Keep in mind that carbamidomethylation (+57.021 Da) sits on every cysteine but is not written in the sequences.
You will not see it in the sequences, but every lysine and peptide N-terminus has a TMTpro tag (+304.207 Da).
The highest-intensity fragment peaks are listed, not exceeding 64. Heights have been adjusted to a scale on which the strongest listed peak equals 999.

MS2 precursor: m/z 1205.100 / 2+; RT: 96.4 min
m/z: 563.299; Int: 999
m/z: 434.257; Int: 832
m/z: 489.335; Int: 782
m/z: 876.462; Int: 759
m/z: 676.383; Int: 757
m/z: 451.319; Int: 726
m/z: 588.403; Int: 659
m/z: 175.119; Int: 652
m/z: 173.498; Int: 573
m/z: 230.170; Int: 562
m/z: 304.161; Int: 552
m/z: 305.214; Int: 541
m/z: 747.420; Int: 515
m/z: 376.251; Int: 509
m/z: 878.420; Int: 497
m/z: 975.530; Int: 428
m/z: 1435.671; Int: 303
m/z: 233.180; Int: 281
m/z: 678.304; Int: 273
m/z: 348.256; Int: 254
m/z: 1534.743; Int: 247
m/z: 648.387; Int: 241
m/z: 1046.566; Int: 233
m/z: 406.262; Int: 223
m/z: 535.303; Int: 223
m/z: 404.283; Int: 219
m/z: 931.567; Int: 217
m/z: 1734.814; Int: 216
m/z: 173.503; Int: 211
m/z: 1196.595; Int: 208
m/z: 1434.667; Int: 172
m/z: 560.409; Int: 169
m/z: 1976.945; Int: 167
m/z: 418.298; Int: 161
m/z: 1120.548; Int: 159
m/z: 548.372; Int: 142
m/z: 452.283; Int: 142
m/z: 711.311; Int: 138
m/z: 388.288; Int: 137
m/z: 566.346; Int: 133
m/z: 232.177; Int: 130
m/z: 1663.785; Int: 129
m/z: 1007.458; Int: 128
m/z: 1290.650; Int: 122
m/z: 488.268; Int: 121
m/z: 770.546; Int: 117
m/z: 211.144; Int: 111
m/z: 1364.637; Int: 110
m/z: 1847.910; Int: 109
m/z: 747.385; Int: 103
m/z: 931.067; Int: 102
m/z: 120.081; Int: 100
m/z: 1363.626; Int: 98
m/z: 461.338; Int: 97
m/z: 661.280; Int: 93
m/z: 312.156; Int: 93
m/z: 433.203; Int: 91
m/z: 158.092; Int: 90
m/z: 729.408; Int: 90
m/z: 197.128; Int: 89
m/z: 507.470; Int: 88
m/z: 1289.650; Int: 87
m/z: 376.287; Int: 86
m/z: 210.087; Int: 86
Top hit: EEIAEVANEIESLGSTEER
Assignment confidence: 99%
Chemical formula: C94[13C]7H166N24[15N]2O41; Monoisotopic mass: 2408.1879 Da; Share of listed intensity explained: 52%; Bond coverage: 14 of 18; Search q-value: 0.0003; Measured neutral mass: 2408.185 Da
What each peak is: b2 at 563.299, b1 at 434.257, b5 at 876.462, b3 at 676.383, y1 at 175.119, y2 at 304.161, whole tag at 305.214, b4 at 747.420, y8 at 878.420, b6 at 975.530, y6 at 678.304, a3 at 648.387, b7 at 1046.566, a1 at 406.262, a2 at 535.303, precursor-NH3++ at 1196.595, y13 at 1434.667, y10 at 1120.548, y9 at 1007.458, b9 iso1 at 1290.650, y12 iso1 at 1364.637, y12 at 1363.626, y6-NH3 at 661.280, y3 at 433.203, y1-NH3 at 158.092, b4-H2O at 729.408, b9 at 1289.650

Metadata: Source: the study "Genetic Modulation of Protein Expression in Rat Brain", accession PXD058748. The biological material was derived from Rattus norvegicus. Experimental condition: material: whole brain. For digestion, trypsin was used. Fragmentation by HCD; spectra measured on Orbitrap Fusion.